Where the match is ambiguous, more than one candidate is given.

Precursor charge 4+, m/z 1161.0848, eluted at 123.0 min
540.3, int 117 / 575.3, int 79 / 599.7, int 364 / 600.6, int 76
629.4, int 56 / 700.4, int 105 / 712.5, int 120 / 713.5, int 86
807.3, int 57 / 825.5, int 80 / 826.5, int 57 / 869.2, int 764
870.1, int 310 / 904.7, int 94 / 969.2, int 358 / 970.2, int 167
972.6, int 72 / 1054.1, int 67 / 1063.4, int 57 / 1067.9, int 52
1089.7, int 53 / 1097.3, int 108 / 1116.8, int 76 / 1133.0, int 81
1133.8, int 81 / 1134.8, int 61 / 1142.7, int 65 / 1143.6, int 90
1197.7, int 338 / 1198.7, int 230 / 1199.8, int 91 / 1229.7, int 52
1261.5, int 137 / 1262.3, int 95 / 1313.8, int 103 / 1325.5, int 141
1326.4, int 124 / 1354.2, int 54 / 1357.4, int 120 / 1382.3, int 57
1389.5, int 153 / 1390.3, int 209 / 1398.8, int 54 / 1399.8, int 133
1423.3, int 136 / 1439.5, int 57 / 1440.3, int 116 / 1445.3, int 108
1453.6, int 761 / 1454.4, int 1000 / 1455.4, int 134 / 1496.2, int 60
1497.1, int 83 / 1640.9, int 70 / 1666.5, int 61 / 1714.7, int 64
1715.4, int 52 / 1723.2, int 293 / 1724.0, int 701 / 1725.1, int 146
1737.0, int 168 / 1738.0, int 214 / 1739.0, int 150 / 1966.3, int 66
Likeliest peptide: (+229.16)-LSAGAAPSEESPERPVEPTEEQQQQPPTEDPQFLHQAK(+229.16), 99%
Monoisotopic mass: 4640.3036 Da
Precursor error: +1.4 ppm
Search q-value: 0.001
Order not shown by the fragments: L1-A5, P7-E10, P12-V16, P18-T19, E21-Q22, P26-D30, P31-Q32, Q36-K38
Fragment matches: 540.3 b4-18, 575.3 y3, 599.7 y8^2, 629.4 b5, 700.4 b6, 712.5 y4, 825.5 y5, 869.2 y13^2, 904.7 b16^2, 969.2 b17^2, 972.6 y6, 1067.9 b19^2, 1133.0 b20^2, 1142.7 b10, 1197.7 y8, 1198.7 y8 isotope, 1229.7 b11, 1261.5 b22^2, 1325.5 b23^2, 1389.5 b24^2, 1453.6 b25^2, 1723.2 b30^2, 1737.0 y13, 1738.0 y13 isotope

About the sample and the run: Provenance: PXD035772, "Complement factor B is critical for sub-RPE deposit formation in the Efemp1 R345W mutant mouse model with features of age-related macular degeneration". The sample was prepared from Mus musculus. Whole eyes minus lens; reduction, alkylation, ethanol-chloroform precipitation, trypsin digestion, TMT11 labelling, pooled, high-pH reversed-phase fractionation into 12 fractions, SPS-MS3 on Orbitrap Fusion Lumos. The peptides result from digestion with trypsin. Fragment spectra were generated by CID and measured on Orbitrap Fusion Lumos. Fragment masses are of low resolution, good to about 0.5 m/z.